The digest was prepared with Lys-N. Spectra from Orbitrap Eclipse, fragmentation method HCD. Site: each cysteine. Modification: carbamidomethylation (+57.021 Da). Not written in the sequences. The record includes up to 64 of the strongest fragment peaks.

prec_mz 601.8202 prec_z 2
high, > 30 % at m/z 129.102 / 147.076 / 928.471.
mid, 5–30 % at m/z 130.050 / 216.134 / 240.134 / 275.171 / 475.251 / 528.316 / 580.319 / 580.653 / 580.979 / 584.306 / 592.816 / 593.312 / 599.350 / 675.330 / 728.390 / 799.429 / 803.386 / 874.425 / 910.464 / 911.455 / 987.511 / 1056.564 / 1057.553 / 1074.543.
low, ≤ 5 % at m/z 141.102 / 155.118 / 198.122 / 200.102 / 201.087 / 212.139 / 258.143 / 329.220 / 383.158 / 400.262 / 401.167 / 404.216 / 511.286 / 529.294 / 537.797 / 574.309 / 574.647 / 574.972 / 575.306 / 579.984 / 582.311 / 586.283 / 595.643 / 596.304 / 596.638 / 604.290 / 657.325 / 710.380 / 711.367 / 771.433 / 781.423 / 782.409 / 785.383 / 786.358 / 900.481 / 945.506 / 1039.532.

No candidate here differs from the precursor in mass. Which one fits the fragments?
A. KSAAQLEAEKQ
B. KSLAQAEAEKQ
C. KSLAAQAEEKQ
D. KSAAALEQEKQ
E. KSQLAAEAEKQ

B, KSLAQAEAEKQ.

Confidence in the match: high, 99%
Peak identities:
- y1-NH3, 130.050
- y1, 147.076
- b2-H2O, 198.122
- internal AQ, 200.102
- internal AE, 201.087
- b2, 216.134
- y2-NH3, 258.143
- y2, 275.171
- b3, 329.220
- internal AEAE, 401.167
- y3, 404.216
- y4, 475.251
- b5-NH3, 511.286
- b5, 528.316
- y5-H2O, 586.283
- precursor-H2O++, 592.816
- precursor-NH3++, 593.312
- b6, 599.350
- y5, 604.290
- y6-H2O, 657.325
- y6, 675.330
- b7-H2O, 710.380
- b7-NH3, 711.367
- b7, 728.390
- a8, 771.433
- b8-H2O, 781.423
- b8-NH3, 782.409
- y7-H2O, 785.383
- y7-NH3, 786.358
- b8, 799.429
- y7, 803.386
- y8, 874.425
- a9, 900.481
- b9-H2O, 910.464
- b9-NH3, 911.455
- b9, 928.471
- y9, 987.511
- b10-NH3, 1039.532
- b10, 1056.564
- y10, 1074.543